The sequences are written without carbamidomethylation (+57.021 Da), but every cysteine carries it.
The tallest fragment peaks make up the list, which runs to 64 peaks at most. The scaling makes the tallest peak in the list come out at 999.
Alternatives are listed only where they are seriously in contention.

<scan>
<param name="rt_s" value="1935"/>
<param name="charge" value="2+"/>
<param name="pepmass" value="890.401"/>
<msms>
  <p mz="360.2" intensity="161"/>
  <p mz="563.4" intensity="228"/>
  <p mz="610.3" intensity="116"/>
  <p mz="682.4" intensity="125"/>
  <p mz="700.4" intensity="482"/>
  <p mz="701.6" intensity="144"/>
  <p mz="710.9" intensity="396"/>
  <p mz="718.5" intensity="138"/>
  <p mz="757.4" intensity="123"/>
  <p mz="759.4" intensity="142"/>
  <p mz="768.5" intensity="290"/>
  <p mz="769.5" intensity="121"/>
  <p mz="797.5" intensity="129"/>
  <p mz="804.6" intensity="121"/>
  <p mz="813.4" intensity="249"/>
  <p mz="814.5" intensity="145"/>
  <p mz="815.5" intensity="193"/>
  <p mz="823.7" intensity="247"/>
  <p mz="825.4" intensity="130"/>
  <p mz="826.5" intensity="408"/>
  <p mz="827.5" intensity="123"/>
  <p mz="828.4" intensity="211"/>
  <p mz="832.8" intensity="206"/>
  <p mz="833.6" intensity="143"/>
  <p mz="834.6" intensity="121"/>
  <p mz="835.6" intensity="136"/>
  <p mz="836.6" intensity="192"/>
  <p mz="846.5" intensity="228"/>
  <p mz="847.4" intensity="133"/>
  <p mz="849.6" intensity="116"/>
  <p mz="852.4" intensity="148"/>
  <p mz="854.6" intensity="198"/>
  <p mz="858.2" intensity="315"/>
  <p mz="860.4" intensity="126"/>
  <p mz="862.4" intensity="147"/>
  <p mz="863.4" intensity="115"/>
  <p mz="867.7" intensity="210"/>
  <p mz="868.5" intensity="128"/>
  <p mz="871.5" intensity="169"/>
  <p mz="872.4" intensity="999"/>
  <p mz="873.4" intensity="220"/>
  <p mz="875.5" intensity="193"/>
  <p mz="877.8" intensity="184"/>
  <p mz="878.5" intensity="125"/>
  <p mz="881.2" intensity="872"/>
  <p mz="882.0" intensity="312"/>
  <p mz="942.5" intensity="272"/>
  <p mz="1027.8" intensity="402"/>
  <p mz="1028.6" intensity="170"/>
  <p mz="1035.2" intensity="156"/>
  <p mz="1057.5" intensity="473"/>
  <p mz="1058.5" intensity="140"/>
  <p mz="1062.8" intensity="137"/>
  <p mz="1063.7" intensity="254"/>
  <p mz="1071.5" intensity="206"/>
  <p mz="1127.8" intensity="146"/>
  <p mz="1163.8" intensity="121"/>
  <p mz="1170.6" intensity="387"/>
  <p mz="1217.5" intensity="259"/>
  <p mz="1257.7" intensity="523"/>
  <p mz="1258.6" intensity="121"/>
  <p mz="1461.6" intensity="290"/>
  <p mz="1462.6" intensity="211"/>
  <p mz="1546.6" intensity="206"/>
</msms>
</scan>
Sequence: DEDYSLDEIHTEVSK (confidence 0.99)
Modifications: none | Chemical formula: C75H114N18O32 | Theoretical neutral mass: 1778.7847 Da | Intensity explained: 38% | Cleavages seen: 11 of 14 | Observed mass: 1778.787 Da | Cleavage: one end was not made by the enzyme
Marked peaks:
563.4,y5
700.4,y6 +H
813.4,y7 +I
942.5,y8 +E
1057.5,y9 +D
1170.6,y10 +L
1257.7,y11 +S
710.9,y12++ +Y
768.5,y13++ +D
832.8,y14++ +E
360.2,b3 +DED
610.3,b5 +YS
1217.5,b10
1546.6,b13 +TEV
881.2,precursor-H2O++
814.5,y7 isotope
1058.5,y9 isotope
1258.6,y11 isotope

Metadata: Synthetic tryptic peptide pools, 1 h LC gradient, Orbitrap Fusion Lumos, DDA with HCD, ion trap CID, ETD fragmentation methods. Sample details: run type: standard; material: synthetic tryptic peptide pool. Tandem mass spectra were obtained by CID. Fragment m/z values are accurate only to about 0.5. Source: synthetic peptides.